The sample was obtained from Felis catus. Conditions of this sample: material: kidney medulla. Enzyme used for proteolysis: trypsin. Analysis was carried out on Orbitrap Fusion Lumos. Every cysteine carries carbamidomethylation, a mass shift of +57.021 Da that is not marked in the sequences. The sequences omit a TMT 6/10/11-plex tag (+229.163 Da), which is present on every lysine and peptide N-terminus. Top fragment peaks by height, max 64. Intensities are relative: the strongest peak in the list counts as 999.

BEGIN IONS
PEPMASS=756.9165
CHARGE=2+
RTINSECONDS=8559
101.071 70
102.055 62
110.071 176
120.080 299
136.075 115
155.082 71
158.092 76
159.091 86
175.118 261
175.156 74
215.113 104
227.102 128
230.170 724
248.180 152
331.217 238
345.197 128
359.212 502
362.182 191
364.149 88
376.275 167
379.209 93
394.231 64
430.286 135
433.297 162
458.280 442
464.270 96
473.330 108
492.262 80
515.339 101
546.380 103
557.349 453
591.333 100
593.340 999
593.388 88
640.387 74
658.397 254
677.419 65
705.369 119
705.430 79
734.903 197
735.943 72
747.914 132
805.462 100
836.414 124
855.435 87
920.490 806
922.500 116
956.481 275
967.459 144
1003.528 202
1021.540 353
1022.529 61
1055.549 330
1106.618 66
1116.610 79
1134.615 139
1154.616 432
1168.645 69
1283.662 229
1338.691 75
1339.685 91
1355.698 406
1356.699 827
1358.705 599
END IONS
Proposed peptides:
* EVVTFDTIFGR 99%
Molecular formula: C67[13C]4H110N15[15N]O20 | Calculated mass: 1511.8187 Da | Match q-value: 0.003 | Protein: Pantetheinase (VNN1, A0ABI7XC02) | Protein positions: 234-244 | Observed mass: 1511.818 Da | Peptide ends: one end was not made by the enzyme
Identified fragments: 593.340 is y5, 920.490 is b6, 230.170 is cleaved tag, 359.212 is b1, 557.349 is b3, 458.280 is b2, 1154.616 is y10, 1021.540 is b7, 1055.549 is y9, 120.080 is imm. F, 956.481 is y8, 175.118 is y1, 658.397 is b4, 331.217 is a1, 1003.528 is b7-18, 362.182 is y3-17, 1134.615 is b8, 430.286 is a2, 747.914 is prec-18^2+, 215.113 is y2-17, 805.462 is b5, 379.209 is y3, 364.149 is internal TFD, 855.435 is y7, 1116.610 is b8-18, 158.092 is y1-17, 640.387 is b4-18, 102.055 is imm. E